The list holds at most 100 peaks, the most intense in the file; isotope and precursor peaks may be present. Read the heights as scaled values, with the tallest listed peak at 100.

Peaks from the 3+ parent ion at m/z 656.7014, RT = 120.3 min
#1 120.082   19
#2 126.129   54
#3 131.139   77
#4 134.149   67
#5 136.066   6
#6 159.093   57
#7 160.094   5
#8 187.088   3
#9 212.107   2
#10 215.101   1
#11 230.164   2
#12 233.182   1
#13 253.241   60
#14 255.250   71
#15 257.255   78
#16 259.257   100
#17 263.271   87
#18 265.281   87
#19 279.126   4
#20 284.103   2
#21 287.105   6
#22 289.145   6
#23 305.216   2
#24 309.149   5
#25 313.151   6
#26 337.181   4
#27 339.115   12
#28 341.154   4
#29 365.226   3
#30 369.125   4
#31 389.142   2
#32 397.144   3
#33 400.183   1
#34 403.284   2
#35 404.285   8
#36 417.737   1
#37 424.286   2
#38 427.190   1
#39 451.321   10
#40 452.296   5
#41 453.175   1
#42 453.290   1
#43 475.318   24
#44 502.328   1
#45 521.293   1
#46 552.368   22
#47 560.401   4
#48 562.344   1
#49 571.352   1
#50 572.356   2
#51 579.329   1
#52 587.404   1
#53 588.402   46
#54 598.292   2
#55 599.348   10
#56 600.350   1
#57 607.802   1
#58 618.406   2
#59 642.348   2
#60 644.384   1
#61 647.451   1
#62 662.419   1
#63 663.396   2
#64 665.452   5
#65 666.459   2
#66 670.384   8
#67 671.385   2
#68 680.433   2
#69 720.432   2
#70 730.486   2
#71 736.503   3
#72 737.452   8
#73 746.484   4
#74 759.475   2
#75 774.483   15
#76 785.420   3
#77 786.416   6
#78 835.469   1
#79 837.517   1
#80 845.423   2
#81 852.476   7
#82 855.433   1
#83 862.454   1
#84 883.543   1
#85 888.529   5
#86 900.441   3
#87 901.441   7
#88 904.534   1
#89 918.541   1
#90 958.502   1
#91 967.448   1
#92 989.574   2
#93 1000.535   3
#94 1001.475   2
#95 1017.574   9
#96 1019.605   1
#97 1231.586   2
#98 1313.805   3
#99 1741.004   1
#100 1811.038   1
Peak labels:
451.321,y(1)
552.368,y(2)
680.433,y(3)
737.452,y(4)
852.476,y(5)
404.285,b(1)
475.318,b(2)
588.402,b(3)
774.483,b(4)
888.529,b(5)
1017.574,b(6)
662.419,y(3)-H2O
663.396,y(3)-NH3
720.432,y(4)-NH3
417.737,y(5)-H2O 2+
1000.535,b(6)-NH3
560.401,a(3)
989.574,a(6)
400.183,int VDGQ
159.093,Imm-W
305.216,intact tag
126.129,reporter
131.139,reporter
134.149,reporter
Peptide call: [TMTpro]-VALWNEVDGQTK[TMTpro]
Conf.: 0.99
Runners-up: none
Theoretical neutral mass: 1967.0973 Da; Bond coverage: 11 of 11; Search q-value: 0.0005; Observed mass: 1967.082 Da; Residues whose order the peaks leave open: none

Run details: The sample originates from Cricetulus griseus. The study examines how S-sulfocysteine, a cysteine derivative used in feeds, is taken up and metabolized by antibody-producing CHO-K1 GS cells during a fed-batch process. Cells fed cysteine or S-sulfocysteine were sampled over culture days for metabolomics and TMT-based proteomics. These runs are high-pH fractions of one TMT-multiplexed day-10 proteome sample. Recorded for this sample: run type: fraction series; strain: CHO-K1 GS; material: cells; extract: tryptic peptides, high pH reversed-phase fraction; fraction: fraction 3. For digestion, trypsin was used. The mass spectrometer used for acquisition was timsTOF Pro.